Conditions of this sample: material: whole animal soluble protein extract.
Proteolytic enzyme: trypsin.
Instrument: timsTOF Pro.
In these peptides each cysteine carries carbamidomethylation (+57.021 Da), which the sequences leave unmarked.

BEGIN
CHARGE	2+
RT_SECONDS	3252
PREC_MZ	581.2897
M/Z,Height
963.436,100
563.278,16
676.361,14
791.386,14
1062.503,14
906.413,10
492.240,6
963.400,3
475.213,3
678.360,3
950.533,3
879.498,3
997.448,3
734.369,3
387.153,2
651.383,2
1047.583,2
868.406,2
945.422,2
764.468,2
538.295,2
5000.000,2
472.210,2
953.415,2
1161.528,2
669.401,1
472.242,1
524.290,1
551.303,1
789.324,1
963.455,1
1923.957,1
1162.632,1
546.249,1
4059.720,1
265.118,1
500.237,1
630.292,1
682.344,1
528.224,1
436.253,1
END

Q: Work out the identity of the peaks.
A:
387.153: internal-VGDD
475.213: y3-NH3
492.240: y3
546.249: y4-NH3
563.278: y4
676.361: y5
791.386: y6
906.413: y7
945.422: y8-H2O
963.436: y8
1062.503: y9

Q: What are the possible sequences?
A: VVGDDIAWMR
ID confidence: 0.99

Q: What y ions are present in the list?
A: y3, y4, y5, y6, y7, y8 and y9.

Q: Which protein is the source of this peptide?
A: phosphoenolpyruvate carboxykinase (GTP) (EDS130_LOCUS1689, A0A813NTJ3, Adineta ricciae), residues 318 to 327 (other genes whose proteins hold it: 4).

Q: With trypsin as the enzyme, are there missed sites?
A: Missed sites: 0.